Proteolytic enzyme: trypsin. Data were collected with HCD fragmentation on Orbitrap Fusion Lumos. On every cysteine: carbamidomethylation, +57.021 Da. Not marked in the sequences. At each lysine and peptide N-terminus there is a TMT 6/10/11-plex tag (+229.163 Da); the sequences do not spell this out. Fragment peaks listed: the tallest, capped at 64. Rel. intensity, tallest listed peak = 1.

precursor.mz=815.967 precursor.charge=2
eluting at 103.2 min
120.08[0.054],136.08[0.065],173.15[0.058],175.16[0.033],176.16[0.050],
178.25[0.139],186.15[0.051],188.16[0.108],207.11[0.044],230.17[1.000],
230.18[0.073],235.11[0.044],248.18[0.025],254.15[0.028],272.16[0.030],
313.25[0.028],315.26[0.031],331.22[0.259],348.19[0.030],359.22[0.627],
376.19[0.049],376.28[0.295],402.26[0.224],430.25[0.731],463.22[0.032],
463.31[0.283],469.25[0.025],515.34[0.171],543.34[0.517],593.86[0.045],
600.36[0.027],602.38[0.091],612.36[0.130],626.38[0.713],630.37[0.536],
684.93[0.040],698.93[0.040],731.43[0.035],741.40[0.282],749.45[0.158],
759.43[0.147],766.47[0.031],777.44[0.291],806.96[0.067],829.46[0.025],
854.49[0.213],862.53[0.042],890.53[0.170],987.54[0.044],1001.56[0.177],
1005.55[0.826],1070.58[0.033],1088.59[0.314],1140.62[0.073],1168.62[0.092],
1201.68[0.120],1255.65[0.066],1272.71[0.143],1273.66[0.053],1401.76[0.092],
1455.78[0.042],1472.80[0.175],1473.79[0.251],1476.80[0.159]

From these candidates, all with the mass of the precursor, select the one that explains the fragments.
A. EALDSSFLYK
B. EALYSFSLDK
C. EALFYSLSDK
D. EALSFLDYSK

The answer is EALSFLDYSK, option D.

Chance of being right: 99%
Ion assignments: 230.17: intact tag, 1005.55: b7, 430.25: b2, 626.38: y3, 359.22: b1, 630.37: b4, 543.34: b3, 1088.59: y7, 376.28: y1, 777.44: b5, 463.31: y2, 741.40: y4, 331.22: a1, 402.26: a2, 854.49: y5, 1001.56: y6, 515.34: a3, 890.53: b6, 749.45: a5, 759.43: b5-H2O, 1272.71: y9, 612.36: b4-H2O, 1201.68: y8, 1168.62: b8, 602.38: a4, 1140.62: a8, 806.96: precursor-H2O²⁺, 1255.65: b9, 136.08: immonium Y, 120.08: immonium F, 376.19: FLD internal, 207.11: SF-CO internal, 235.11: SF internal, 987.54: b7-H2O, 862.53: a6, 1070.58: y7-H2O, 463.22: SFLD internal, 348.19: LSF internal, 272.16: ALS internal, 254.15: ALS-H2O internal